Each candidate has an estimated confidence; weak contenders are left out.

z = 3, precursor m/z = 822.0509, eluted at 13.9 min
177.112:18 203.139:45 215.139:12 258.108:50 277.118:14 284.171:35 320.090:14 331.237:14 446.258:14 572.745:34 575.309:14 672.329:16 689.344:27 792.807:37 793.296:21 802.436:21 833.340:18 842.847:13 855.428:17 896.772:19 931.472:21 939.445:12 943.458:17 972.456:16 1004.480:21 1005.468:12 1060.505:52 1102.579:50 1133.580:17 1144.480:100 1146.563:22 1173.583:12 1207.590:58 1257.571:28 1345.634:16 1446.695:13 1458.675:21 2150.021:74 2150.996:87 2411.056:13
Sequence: D(+57.02)M(+15.99)TIAHLC(+57.02)EIFEEINEDALK, low; (+57.02)-DM(+15.99)TIAHLC(+57.02)EIFEEINEDALK, very low; DM(+15.99)TIAH(+57.02)LC(+57.02)EIFEEINEDALK, very low
The doubt is over which residue is modified.
Fragment annotation (best match): 331.237 is y3; 446.258 is y4; 575.309 is y5; 689.344 is y6; 802.436 is y7; 931.472 is y8; 1060.505 is y9; 1207.590 is y10; 1146.563 is y19++; 320.090 is b2; 1144.480 is b9; 572.745 is b9++; 1257.571 is b10; 672.329 is y6-NH3

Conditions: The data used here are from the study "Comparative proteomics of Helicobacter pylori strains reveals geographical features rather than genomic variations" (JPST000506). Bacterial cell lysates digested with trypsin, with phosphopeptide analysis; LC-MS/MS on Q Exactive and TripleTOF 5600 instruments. Recorded for this sample: organism: Helicobacter pylori. The digesting enzyme was trypsin.